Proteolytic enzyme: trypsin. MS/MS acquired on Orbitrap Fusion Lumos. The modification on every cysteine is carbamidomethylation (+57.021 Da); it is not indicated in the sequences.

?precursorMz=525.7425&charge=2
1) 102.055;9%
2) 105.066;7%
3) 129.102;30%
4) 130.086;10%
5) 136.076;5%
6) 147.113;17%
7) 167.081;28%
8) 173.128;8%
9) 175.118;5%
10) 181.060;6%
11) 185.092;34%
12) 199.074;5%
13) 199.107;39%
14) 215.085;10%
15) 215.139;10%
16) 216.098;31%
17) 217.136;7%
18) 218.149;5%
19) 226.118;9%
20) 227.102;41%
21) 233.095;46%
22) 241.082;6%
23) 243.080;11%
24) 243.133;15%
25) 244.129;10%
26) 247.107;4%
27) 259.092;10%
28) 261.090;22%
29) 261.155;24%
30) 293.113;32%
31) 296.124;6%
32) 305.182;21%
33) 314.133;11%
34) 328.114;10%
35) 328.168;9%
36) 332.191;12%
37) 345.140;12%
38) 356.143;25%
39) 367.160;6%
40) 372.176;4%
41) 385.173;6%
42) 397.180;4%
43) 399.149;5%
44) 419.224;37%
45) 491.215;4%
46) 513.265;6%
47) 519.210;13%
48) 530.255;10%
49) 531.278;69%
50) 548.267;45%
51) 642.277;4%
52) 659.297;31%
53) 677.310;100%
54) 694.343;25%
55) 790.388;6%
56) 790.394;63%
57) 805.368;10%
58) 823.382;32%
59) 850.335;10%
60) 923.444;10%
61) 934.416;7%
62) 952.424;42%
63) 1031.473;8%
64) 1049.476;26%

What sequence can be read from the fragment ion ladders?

The precursor ion (m/z 525.7425, charge 2+) has a neutral mass of 1049.470 Da.

Starting from water plus a proton (19.018), the y series reads from the C-terminus:
y1 147.113: +128.095 = K
y2 261.155: +114.042 = N
y3 332.191: +71.036 = A
y4 419.224: +87.033 = S
y5 548.267: +129.043 = E
y6 677.310: +129.043 = E
y7 790.394: +113.084 = L/I
Gap between the last y ion and the whole peptide (MH+): 260.08 = a gap that may be E + M (this step gives no order)

The steps fix [260.08 Da]LEESANK, where a mass stands for residues that they leave open. L is written for L/I.

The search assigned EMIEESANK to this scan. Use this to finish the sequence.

The gap of 260.08 is EM, calculated 260.083.
Total: 1049.470 Da calculated, 1049.470 Da from the precursor.

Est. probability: 99%
Ions assigned: 677.310 y6+, 790.394 y7+, 233.095 a2+, 548.267 y5+, 419.224 y4+, 659.297 y6-H2O+, 129.102 y1-H2O+, 261.155 y2+, 261.090 b2+, 147.113 y1+, 332.191 y3+, 243.080 b2-H2O+, 530.255 y5-H2O+, 130.086 y1-NH3+, 244.129 y2-NH3+, 102.055 a1+, 372.176 internal IEE